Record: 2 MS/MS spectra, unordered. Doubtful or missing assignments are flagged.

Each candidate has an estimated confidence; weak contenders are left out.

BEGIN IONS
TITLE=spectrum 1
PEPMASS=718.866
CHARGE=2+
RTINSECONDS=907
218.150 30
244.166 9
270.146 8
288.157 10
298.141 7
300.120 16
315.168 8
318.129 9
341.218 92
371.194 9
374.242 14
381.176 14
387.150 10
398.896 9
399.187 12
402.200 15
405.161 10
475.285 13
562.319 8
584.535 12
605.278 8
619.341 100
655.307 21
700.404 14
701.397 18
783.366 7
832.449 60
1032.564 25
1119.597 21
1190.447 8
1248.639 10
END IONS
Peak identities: y2+ = 218.150, int SK(+72.02)-H2O = 270.146, int SK(+72.02) = 288.157, b3-H2O+ = 300.120, int K(+72.02)N = 315.168, b3+ = 318.129, y4+ = 374.242, b4-H2O+ = 387.150, int SK(+72.02)N = 402.200, b4+ = 405.161, y5+ = 475.285, y6+ = 562.319, b5+ = 605.278, y7+ = 619.341, y8-H2O+ = 700.404, y9+ = 832.449, y10+ = 1032.564, y11+ = 1119.597, y12+ = 1248.639
Interpretation: TSESK(+72.02)NVGSTGVAK, probability 75%
Observed mass: 1435.717 Da

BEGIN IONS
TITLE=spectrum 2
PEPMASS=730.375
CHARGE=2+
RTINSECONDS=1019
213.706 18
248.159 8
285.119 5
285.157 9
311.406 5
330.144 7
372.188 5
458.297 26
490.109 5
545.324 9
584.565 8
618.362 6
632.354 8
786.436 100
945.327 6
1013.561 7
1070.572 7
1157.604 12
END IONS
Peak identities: y2+ = 248.159, b3-H2O+ = 285.119, int SGGK(+42.01) = 372.188, y4+ = 458.297, y5+ = 545.324, y6+ = 632.354, y8+ = 786.436, y10+ = 1013.561, y11+ = 1070.572, y12+ = 1157.604
Interpretation: SSQSGGK(+42.01)PGSSPITK, probability 99%
Intensity explained: 75%; Cleavages seen: 8 of 14; Protein: Mediator of RNA polymerase II transcription subunit 1 (MED1, Q15648); Observed mass: 1458.735 Da; Order not shown by the fragments: S1-Q3, G6-K7, P8-G9, P12-I13, T14-K15

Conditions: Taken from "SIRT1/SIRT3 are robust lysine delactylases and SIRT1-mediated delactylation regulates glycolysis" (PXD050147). Sample from Homo sapiens. Digestion enzyme: trypsin. The instrument was Q Exactive HF, and the fragmentation method was HCD.